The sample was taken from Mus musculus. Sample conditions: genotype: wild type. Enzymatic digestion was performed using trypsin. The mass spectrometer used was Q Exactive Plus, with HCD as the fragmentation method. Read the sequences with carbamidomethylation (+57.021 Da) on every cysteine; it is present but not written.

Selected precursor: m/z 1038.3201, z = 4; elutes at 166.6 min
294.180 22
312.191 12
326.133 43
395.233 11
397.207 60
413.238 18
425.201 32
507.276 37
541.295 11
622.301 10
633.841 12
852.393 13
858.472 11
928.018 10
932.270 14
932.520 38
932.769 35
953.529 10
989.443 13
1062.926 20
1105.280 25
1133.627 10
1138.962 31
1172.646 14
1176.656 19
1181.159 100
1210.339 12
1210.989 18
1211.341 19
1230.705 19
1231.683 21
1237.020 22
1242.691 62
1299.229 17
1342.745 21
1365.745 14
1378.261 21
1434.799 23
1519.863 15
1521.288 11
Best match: (-17.03)-QVDVPTLTGAFGILASHVPTLQVLRPGLVVVHTEDGTTTK
How sure: 90%
Mods: cyclisation to pyroglutamate on the N-terminus
Chemical formula: C187H305N49O57
Calculated monoisotopic mass: 4149.2474 Da
Matched intensity: 70%
Cleavages seen: 17 of 39
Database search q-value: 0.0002
Source protein: ATP synthase F(1) complex subunit delta, mitochondrial (Atp5f1d, Q9D3D9)
Protein positions: 57-96
What each peak is: {"PTL-H2O internal": 294.180, "PTL internal": 312.191, "b3+": 326.133, "a4+": 397.207, "PTLT internal": 413.238, "b4+": 425.201, "y5+": 507.276, "PTLTGA internal": 541.295, "y6+": 622.301, "y8+": 852.393, "y9+": 989.443, "y32+++": 1105.280, "y33+++": 1138.962, "y22-NH3++": 1172.646, "y34+++": 1176.656, "y22++": 1181.159, "y35+++": 1210.339, "y23++": 1230.705, "y36+++": 1242.691, "b25++": 1299.229, "y25++": 1342.745, "y26++": 1378.261, "y27++": 1434.799, "y29++": 1519.863}